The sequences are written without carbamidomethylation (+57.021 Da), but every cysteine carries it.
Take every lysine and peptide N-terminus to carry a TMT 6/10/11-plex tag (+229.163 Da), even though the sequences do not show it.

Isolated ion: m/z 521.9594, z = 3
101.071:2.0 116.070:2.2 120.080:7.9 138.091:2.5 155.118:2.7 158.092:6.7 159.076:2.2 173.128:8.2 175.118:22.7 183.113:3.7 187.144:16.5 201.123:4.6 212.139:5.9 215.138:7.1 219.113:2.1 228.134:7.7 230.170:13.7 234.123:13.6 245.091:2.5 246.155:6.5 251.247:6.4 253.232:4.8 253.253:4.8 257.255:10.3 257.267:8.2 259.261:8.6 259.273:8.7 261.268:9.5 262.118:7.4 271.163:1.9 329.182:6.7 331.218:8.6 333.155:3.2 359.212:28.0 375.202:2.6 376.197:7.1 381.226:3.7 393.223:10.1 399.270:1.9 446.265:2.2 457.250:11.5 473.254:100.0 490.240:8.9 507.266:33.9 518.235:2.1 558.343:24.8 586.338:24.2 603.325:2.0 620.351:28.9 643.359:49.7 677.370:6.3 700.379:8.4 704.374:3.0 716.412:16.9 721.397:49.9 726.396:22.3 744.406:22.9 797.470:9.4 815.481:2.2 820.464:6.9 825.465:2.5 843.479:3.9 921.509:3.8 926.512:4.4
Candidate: ENIGTVTLNFAR
Assignment confidence: firm, 99%
Close rivals: none close
Mods: only the fixed ones
Mass error: -3.6 ppm
Matched intensity: 83%
Bond coverage: 11 of 11
Protein: Vitellogenin domain-containing protein (MGAL_10B068583, A0A8B6DJL7)
Protein positions: 1791-1802
Organism: Mytilus galloprovincialis
Observed mass: 1562.856 Da
Stretches of unproven order: none
Assigned peaks: 175.118 y1 | 246.155 y2 | 393.223 y3 | 507.266 y4 | 620.351 y5 | 721.397 y6 | 820.464 y7 | 921.509 y8 | 359.212 b1 | 473.254 b2 | 586.338 b3 | 643.359 b4 | 744.406 b5 | 843.479 b6 | 158.092 y1-17 | 376.197 y3-17 | 490.240 y4-17 | 704.374 y6-17 | 726.396 b5-18 | 825.465 b6-18 | 926.512 b7-18 | 331.218 a1 | 558.343 a3 | 716.412 a5 | 815.481 a6 | 159.076 int GT | 173.128 int TV-28 | 183.113 int TV-18 | 187.144 int TL-28 | 201.123 int TV | 215.138 int TL | 219.113 int FA | 228.134 int NI | 234.123 int NF-28 | 262.118 int NF | 329.182 int TLN | 333.155 int NFA | 375.202 int LNF | 120.080 immonium F | 230.170 intact tag

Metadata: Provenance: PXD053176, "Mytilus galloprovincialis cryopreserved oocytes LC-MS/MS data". Material from Mytilus galloprovincialis was analysed. Sample details: material: oocytes; multiplexed conditions: seawater control, DMSO 1.5 M, ethylene glycol 1.5 M, each cryoprotectant with flash freezing or monitored slow freezing; fraction: 5. Protease used: trypsin. Instrument used: LTQ Orbitrap Elite.